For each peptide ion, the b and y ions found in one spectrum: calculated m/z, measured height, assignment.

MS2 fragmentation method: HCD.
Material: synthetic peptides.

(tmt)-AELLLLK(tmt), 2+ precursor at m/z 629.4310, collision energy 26
301.21 → 0.450 [b1]
376.28 → 0.940 [y1]
430.25 → 0.840 [b2]
489.36 → 0.880 [y2]
543.33 → 0.720 [b3]
602.44 → 0.980 [y3]
656.42 → 1.000 [b4]
715.53 → 0.740 [y4]
769.50 → 0.930 [b5]
828.61 → 0.620 [y5]
882.59 → 0.720 [b6]
957.65 → 0.500 [y6]

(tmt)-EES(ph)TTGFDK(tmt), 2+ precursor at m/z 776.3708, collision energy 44
359.21 → 0.670 [b1]
376.28 → 1.000 [y1]
488.26 → 0.370 [b2]
491.30 → 0.190 [y2]
638.37 → 0.070 [y3]
695.39 → 0.160 [y4]
796.44 → 0.070 [y5]
897.49 → 0.060 [y6]

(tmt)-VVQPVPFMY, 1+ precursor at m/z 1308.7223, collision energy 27
313.12 → 0.010 [y2]
329.24 → 0.070 [b1]
428.31 → 0.130 [b2]
556.37 → 0.540 [b3]
557.24 → 0.170 [y4]
653.42 → 0.080 [b4]
752.49 → 1.000 [b5]
753.36 → 0.130 [y6]
881.42 → 0.040 [y7]
980.49 → 0.020 [y8]
996.61 → 0.110 [b7]
1127.65 → 0.170 [b8]

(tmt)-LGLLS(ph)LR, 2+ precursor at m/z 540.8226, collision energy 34
175.12 → 1.000 [y1]
288.20 → 0.930 [y2]
343.25 → 0.450 [b1]
400.28 → 0.190 [b2]
513.36 → 0.480 [b3]
626.44 → 0.210 [b4]

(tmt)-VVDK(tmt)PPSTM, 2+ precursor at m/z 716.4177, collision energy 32
251.11 → 0.020 [y2]
329.24 → 0.400 [b1]
428.31 → 0.180 [b2]
435.19 → 0.050 [y4]
450.80 → 0.400 [b4^2]
499.33 → 0.250 [b5^2]
532.24 → 0.890 [y5]
543.33 → 1.000 [b3]
547.85 → 0.030 [b6^2]
591.37 → 0.400 [b7^2]
641.89 → 0.260 [b8^2]
889.50 → 0.930 [y6]
900.59 → 0.300 [b4]
1004.53 → 0.270 [y7]
1103.60 → 0.490 [y8]

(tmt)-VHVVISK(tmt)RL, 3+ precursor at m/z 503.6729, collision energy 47
132.10 → 0.060 [y1]
233.65 → 0.200 [b2^2]
283.19 → 0.080 [b3^2]
329.24 → 0.590 [b1]
366.75 → 0.040 [y4^2]
466.30 → 1.000 [b2]
472.83 → 0.050 [y6^2]
565.37 → 0.260 [b3]
590.89 → 0.080 [y8^2]
664.43 → 0.110 [b4]
732.49 → 0.070 [y4]
845.58 → 0.050 [y5]
944.65 → 0.100 [y6]
1043.71 → 0.090 [y7]

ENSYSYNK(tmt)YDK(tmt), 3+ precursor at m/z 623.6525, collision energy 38
244.09 → 0.150 [b2]
331.12 → 0.090 [b3]
376.28 → 1.000 [y1]
491.30 → 0.300 [y2]
506.32 → 0.440 [y4^2]
563.34 → 0.460 [y5^2]
644.87 → 0.460 [y6^2]
654.37 → 0.470 [y3]
688.38 → 0.980 [y7^2]
769.92 → 0.260 [y8^2]
813.43 → 0.260 [y9^2]

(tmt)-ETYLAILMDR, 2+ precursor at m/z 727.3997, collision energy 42
175.12 → 1.000 [y1]
290.15 → 0.090 [y2]
359.21 → 0.380 [b1]
421.19 → 0.080 [y3]
460.26 → 0.460 [b2]
534.27 → 0.080 [y4]
623.32 → 0.720 [b3]
647.35 → 0.040 [y5]
718.39 → 0.060 [y6]
736.41 → 0.570 [b4]

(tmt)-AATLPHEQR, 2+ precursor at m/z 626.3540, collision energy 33
175.12 → 0.330 [y1]
301.21 → 0.240 [b1]
303.18 → 0.920 [y2]
372.24 → 0.210 [b2]
410.75 → 0.170 [b6^2]
473.29 → 0.260 [b3]
475.27 → 0.270 [b7^2]
539.30 → 0.310 [b8^2]
586.38 → 1.000 [b4]
666.33 → 0.400 [y5]
779.42 → 0.180 [y6]
820.49 → 0.190 [b6]
880.46 → 0.320 [y7]
949.53 → 0.460 [b7]
951.50 → 0.280 [y8]
1077.59 → 0.200 [b8]